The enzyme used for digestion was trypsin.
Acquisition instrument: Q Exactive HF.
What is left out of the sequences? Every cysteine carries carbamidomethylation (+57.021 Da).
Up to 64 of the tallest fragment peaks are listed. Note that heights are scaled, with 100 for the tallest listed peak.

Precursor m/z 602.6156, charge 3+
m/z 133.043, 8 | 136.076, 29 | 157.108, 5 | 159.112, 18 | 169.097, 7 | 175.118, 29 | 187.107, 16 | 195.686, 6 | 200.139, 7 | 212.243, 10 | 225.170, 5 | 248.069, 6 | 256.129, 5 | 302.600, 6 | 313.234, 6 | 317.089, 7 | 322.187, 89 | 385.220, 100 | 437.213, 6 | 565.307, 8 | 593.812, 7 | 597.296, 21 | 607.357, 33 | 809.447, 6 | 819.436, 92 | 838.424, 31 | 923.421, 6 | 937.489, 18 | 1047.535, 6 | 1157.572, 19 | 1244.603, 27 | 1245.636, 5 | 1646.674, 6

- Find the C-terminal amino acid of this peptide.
  Arginine (R).

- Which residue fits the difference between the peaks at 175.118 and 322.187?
  The residue matching the gap of 147.069 is phenylalanine (F), residue mass 147.068.

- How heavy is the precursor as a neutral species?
  With 1.00728 as the proton mass, (m/z − 1.00728) × 3 = 1804.825 Da.

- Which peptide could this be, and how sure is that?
  * VSSCQSGYVCIKDFR [99%]

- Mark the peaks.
  133.043 [imm. C(cam)]; 136.076 [imm. Y]; 157.108 [y1-18]; 159.112 [a2]; 169.097 [b2-18]; 175.118 [y1]; 187.107 [b2]; 248.069 [internal SC]; 256.129 [b3-18]; 322.187 [y2]; 437.213 [y3]; 565.307 [y4]; 838.424 [y6]; 937.489 [y7]; 1157.572 [y9]; 1244.603 [y10]

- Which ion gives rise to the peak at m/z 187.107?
  m/z 187.107 is b2: the first 2 residues (VS), charge 1+.